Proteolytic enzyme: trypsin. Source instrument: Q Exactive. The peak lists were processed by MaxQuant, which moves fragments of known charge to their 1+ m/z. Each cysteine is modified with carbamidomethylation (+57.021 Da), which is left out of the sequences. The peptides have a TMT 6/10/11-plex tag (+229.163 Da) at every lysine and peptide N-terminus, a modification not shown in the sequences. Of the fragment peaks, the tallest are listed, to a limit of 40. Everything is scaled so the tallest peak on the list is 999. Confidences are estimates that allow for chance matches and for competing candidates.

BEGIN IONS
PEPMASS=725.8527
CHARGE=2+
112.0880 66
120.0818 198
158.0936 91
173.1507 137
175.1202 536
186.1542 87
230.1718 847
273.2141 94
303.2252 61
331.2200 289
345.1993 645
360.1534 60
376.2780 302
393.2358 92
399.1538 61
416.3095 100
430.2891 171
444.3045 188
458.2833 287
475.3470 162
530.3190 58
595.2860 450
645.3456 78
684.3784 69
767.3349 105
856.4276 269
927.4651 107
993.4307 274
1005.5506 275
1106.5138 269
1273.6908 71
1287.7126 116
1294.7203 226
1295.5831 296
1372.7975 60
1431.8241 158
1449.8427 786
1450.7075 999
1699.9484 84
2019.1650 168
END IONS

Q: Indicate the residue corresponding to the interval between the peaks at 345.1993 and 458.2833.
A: Taking the difference yields 113.0840, in agreement with leucine or isoleucine (L/I), residue mass 113.0841.

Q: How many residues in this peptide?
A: 11 amino acid residues.

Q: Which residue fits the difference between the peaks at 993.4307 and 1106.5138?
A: The gap comes to 113.0831. The residue that fits is leucine or isoleucine (L/I), residue mass 113.0841.

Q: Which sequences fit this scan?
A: DLPEGDAFSDR
Reliability: 0.99

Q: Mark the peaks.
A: 1450.7075 = parent | 230.1718 = cleaved tag | 345.1993 = b_1 | 175.1202 = y_1 | 595.2860 = y_5 | 458.2833 = b_2 | 993.4307 = y_9 | 856.4276 = b_6 | 1106.5138 = y_10 | 120.0818 = imm. F | 430.2891 = a_2 | 927.4651 = b_7 | 767.3349 = y_7 | 158.0936 = y_1-NH3 | 684.3784 = b_4 | 112.0880 = imm. R-NH3 | 399.1538 = int. PEGD | 360.1534 = y_3-NH3

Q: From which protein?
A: Chaperone protein HtpG (htpG, Q0K8D7), residues 592 to 602.

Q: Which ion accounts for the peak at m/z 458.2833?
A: That peak, m/z 458.2833, is b_2: the first 2 residues (DL), charge 1+.

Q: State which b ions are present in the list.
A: b1, b2, b4, b6 and b7.